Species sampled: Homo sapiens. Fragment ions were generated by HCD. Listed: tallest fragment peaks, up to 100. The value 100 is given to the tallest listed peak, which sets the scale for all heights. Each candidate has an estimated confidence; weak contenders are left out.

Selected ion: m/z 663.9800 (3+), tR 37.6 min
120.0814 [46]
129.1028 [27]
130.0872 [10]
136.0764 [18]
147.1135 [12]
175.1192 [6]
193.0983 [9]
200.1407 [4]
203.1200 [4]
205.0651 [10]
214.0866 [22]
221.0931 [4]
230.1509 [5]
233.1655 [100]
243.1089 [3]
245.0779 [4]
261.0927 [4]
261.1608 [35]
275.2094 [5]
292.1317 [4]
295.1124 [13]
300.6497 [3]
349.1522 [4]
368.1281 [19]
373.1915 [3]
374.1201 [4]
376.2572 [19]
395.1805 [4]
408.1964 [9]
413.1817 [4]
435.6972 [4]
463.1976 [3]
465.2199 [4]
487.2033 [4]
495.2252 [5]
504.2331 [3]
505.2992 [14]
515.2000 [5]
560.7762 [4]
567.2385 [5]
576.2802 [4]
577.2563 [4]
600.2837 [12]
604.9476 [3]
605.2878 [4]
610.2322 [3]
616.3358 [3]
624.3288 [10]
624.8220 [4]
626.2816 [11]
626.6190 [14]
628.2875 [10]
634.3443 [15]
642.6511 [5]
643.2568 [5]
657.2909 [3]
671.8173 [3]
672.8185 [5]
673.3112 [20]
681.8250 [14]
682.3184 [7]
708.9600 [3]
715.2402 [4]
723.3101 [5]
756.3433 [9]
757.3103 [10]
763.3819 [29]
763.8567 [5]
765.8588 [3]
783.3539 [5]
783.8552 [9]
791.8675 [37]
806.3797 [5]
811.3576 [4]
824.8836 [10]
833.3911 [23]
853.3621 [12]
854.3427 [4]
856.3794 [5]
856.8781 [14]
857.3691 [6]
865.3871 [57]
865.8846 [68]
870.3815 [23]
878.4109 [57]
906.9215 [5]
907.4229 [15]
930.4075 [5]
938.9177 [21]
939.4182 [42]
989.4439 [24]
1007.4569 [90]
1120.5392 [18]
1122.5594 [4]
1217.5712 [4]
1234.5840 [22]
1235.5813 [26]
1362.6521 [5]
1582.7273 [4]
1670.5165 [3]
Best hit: IFM(+15.99)GYQNIEDEEETKK
Certainty: high
Modified residues: oxidation on M3; Molecular formula: C86H132N20O32S; Calculated monoisotopic mass: 1988.9037 Da; Error: +7.3 ppm; Share of listed intensity explained: 85%; Observed mass: 1988.918 Da; Order taken from the database: none
Explained peaks:
- y(1), 147.1135
- y(2), 275.2094
- y(3), 376.2572
- y(4), 505.2992
- y(5), 634.3443
- y(6), 763.3819
- y(7), 878.4109
- y(8), 1007.4569
- y(8)^2, 504.2331
- y(9), 1120.5392
- y(9)^2, 560.7762
- y(10), 1234.5840
- y(11), 1362.6521
- y(11)^2, 681.8250
- y(13), 1582.7273
- y(13)^2, 791.8675
- y(14)^2, 865.3871
- y(14)^3, 577.2563
- y(15)^2, 938.9177
- y(15)^3, 626.2816
- b(2), 261.1608
- b(3), 408.1964
- b(4), 465.2199
- b(5), 628.2875
- b(6), 756.3433
- b(7), 870.3815
- y(1)-18, 129.1028
- y(1)-17, 130.0872
- y(5)-18, 616.3358
- y(6)-18^2, 373.1915
- y(8)-18, 989.4439
- y(8)-18^2, 495.2252
- y(10)-17, 1217.5712
- y(11)-18^2, 672.8185
- y(11)-17^2, 673.3112
- y(13)-17^2, 783.3539
- y(14)-64^2, 833.3911
- y(14)-18^2, 856.3794
- y(14)-17^2, 856.8781
- y(15)-64^2, 906.9215
- y(15)-17^2, 930.4075
- b(7)-17, 853.3621
- a(2), 233.1655
- a(5), 600.2837
- GY-28 internal, 193.0983
- M(+15.99)G internal, 205.0651
- GY internal, 221.0931
- TK internal, 230.1509
- QN internal, 243.1089
- ED internal, 245.0779
- YQ internal, 292.1317
- FM(+15.99) internal, 295.1124
- GYQ internal, 349.1522
- M(+15.99)GY internal, 368.1281
- EDE internal, 374.1201
- GYQN internal, 463.1976
- IEDE internal, 487.2033
- FM(+15.99)GY internal, 515.2000
- imm. F, 120.0814
- imm. Y, 136.0764
- y(15)^3 isotope, 626.6190
- y(13)-17^2 isotope, 783.8552
- y(14)^2 isotope, 865.8846
- y(15)^2 isotope, 939.4182
- y(10) isotope, 1235.5813